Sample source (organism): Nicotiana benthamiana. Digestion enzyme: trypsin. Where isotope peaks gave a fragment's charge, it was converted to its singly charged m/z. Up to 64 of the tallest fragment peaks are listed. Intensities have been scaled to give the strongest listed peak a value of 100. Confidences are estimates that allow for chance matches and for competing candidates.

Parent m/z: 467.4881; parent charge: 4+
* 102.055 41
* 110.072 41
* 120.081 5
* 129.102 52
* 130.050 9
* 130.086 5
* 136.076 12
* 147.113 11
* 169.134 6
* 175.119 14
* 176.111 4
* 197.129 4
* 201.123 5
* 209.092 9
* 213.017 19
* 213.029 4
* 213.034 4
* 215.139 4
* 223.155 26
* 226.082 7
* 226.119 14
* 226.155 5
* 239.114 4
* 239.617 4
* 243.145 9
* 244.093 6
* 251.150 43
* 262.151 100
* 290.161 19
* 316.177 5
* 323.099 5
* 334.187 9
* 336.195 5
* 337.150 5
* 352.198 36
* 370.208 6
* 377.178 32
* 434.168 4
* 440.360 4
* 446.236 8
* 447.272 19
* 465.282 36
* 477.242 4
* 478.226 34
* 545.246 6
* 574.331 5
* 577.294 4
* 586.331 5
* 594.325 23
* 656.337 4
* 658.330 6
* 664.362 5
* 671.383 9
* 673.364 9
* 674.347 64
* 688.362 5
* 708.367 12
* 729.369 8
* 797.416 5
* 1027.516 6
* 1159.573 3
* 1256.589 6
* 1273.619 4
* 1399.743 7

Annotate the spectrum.
y2+ at 262.151 | y6+ at 674.347 | b2+ at 251.150 | imm H at 110.072 | imm E at 102.055 | b3+ at 352.198 | b4+ at 465.282 | y4+ at 478.226 | y3+ at 377.178 | a2+ at 223.155 | b5+ at 594.325 | b4-H2O+ at 447.272 | y1+ at 175.119 | b6+ at 708.367 | internal NK at 243.145 | b3-H2O+ at 334.187 | internal EN-H2O at 226.082 | internal EN at 244.093 | y11-NH3+ at 1256.589 | y9-H2O+ at 1027.516 | internal PV-CO at 169.134 | internal KP at 226.155 | internal VT at 201.123 | internal IT at 215.139 | y5+ at 577.294 | y11+ at 1273.619 | y4++ at 239.617 | y6-H2O+ at 656.337 | internal PV at 197.129 | y10+ at 1159.573

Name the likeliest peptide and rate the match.
HITLENNENKPVTN(+0.98)SR, 0.99

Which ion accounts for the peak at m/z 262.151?
The signal at m/z 262.151 is annotated y2+: the last 2 residues (SR), charge 1+.

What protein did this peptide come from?
YTH domain-containing family protein (LOC104216148, A0A1U7VRD4, Nicotiana sylvestris), residues 554 to 569; it is shared, with other genes numbering 9.

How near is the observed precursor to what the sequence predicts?
The calculated m/z equals 467.4881; accordingly, the error equals +0.1 ppm.

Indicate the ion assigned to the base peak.
The peak at m/z 262.151 comes from y2+, that is, the last 2 residues (SR), charge 1+.